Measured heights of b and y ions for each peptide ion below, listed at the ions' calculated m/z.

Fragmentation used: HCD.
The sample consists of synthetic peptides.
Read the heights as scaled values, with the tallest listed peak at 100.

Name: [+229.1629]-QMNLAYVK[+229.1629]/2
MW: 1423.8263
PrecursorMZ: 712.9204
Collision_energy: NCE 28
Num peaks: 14
358.229 100 b1
376.276 100 y1
475.344 59 y2
489.269 41 b2
603.312 82 b3
638.407 76 y3
709.445 71 y4
716.396 65 b4
787.433 100 b5
822.529 24 y5
936.572 35 y6
950.497 71 b6
1049.565 47 b7
1067.612 59 y7

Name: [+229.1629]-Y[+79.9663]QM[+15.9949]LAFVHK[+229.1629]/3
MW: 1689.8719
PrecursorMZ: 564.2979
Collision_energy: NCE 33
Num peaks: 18
257.171 69 y2++
306.705 21 y3++
376.276 60 y1
380.239 21 y4++
415.758 11 y5++
472.300 2 y6++
473.200 2 b1
513.335 100 y2
601.258 13 b2
612.403 28 y3
658.309 3 b8++
748.294 27 b3
759.471 22 y4
830.509 7 y5
861.378 8 b4
932.415 21 b5
1079.483 12 b6
1178.552 9 b7

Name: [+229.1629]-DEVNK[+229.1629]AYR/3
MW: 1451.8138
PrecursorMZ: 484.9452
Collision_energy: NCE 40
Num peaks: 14
175.119 100 y1
338.182 8 y2
345.197 26 b1
383.742 6 y4++
409.219 8 y3
440.764 7 y5++
474.240 41 b2
490.298 27 y6++
522.808 66 b5++
554.819 50 y7++
558.327 67 b6++
573.308 16 b3
639.858 51 b7++
687.351 7 b4

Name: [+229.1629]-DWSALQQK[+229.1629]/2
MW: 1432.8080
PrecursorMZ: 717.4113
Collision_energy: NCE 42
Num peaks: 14
345.197 100 b1
376.276 34 y1
504.334 17 y2
531.276 17 b2
618.308 31 b3
632.393 12 y3
689.346 31 b4
745.477 7 y4
802.430 12 b5
816.514 4 y5
903.546 5 y6
930.488 7 b6
1058.547 1 b7
1089.625 3 y7

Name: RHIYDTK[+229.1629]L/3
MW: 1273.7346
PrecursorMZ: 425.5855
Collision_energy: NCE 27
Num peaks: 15
132.102 25 y1
147.587 5 b2++
204.129 12 b3++
285.661 16 b4++
294.167 67 b2
343.174 73 b5++
393.698 16 b6++
407.251 100 b3
489.360 59 y2
570.315 14 b4
572.327 73 b7++
590.407 44 y3
685.342 23 b5
705.434 54 y4
868.498 16 y5

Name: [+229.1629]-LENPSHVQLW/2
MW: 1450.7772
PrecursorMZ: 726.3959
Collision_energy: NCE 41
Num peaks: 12
205.097 9 y1
318.181 3 y2
343.254 11 b1
446.240 2 y3
454.245 16 b6++
472.297 26 b2
503.780 3 b7++
567.809 2 b8++
586.340 76 b3
683.393 14 b4
770.425 100 b5
907.484 9 b6

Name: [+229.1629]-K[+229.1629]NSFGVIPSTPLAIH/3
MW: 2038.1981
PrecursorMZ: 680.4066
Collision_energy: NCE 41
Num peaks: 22
156.077 100 y1
269.161 13 y2
340.198 5 y3
351.239 2 b2++
394.755 5 b3++
468.289 11 b4++
496.800 48 b5++
546.334 91 b6++
550.335 4 y5
587.428 3 b1
602.876 93 b7++
651.403 2 b8++
694.919 8 b9++
701.471 2 b2
745.443 5 b10++
788.503 2 b3
835.467 2 y8
935.571 4 b4
992.593 10 b5
1047.620 1 y10
1091.661 16 b6
1204.745 15 b7

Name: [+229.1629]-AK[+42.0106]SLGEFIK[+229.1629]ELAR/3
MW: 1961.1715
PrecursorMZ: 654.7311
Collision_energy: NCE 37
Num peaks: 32
175.119 100 y1
246.156 9 y2
279.676 3 b3++
301.207 31 b1
336.218 4 b4++
359.240 46 y3
364.729 9 b5++
423.274 7 y5++
429.250 5 b6++
471.313 30 b2
479.816 8 y6++
488.283 12 y4
553.350 39 y7++
558.345 33 b3
617.871 5 y8++
646.382 16 y9++
671.429 31 b4
702.924 11 y10++
728.450 25 b5
737.955 25 b9++
746.440 19 y11++
802.477 44 b10++
831.493 27 y12++
845.541 20 y5
857.493 54 b6
859.019 25 b11++
894.537 44 b12++
958.625 3 y6
1004.561 17 b7
1105.693 3 y7
1117.646 5 b8
1291.757 7 y9

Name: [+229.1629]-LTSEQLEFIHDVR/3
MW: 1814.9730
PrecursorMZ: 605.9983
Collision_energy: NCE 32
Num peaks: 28
175.119 10 y1
263.640 23 y4++
274.187 90 y2
320.182 11 y5++
343.254 5 b1
389.214 16 y3
393.716 15 y6++
444.302 13 b2
458.238 8 y7++
514.780 6 y8++
526.273 55 y4
531.334 20 b3
578.809 1 y9++
639.357 36 y5
660.377 53 b4
714.390 4 b10++
737.370 1 y12++
771.904 27 b11++
786.426 62 y6
788.435 100 b5
821.438 2 b12++
901.519 22 b6
915.468 51 y7
1028.552 19 y8
1030.562 35 b7
1156.611 2 y9
1177.630 16 b8
1290.714 8 b9

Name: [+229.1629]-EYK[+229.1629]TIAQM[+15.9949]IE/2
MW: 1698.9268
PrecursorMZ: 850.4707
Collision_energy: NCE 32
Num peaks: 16
148.060 2 y1
261.145 3 y2
359.213 7 b1
408.180 3 y3
522.276 3 b2
547.337 24 b5++
582.855 30 b6++
646.884 100 b7++
720.402 49 b8++
776.944 17 b9++
879.534 5 b3
980.582 7 b4
1093.666 9 b5
1164.703 10 b6
1292.761 6 b7
1341.729 1 y9

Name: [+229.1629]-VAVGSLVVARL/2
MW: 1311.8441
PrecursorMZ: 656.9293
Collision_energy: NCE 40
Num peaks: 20
132.102 3 y1
288.203 7 y2
329.239 97 b1
359.240 11 y3
400.276 82 b2
458.309 9 y4
499.344 36 b3
556.366 20 b4
557.377 13 y5
591.382 17 b10++
643.398 78 b5
670.461 5 y6
756.482 100 b6
757.493 36 y7
814.515 42 y8
855.550 75 b7
913.583 32 y9
954.619 13 b8
984.620 83 y10
1025.656 7 b9